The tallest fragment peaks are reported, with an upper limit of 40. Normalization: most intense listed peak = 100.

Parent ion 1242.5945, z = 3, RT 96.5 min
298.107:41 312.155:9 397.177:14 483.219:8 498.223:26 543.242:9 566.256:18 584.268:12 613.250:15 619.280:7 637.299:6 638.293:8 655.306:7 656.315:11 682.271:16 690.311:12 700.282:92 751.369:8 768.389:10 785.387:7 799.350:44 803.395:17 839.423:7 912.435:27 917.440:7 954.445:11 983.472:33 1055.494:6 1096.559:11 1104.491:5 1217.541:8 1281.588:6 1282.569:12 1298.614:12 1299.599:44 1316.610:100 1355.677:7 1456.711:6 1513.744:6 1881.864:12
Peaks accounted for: b13 at 1316.61, y6 at 700.28, y7 at 799.35, y2 at 298.11, y9 at 983.47, y8 at 912.44, y4 at 498.22, b8 at 803.40, y6-H2O at 682.27, y5 at 613.25, y3 at 397.18, b7 at 690.31, b13-H2O at 1298.61, b19-H2O at 1881.86, int(PVDGNT) at 584.27, y10 at 1096.56, int(PVD) at 312.16, int(PSESAA) at 543.24, int(PVDGN) at 483.22, b12 at 1217.54, b8-H2O at 785.39, y13 at 1355.68, b9 at 917.44, y14 at 1456.71
Rank 1: FPSESAAINGENVPVDGNTAIADTGTTLALVSDTVC[Trioxidation]K
ID confidence: weak, 40%
Observed mass: 3724.762 Da

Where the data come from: Biological source: Sordaria macrospora. Recorded for this sample: strain: R19027 (wild type); genotype: wild type; genome: PRJNA391581; material: mycelium; time: 7 days; medium: BMM liquid medium; method: trypsin digestion, pH 8. Enzyme used for proteolysis: trypsin.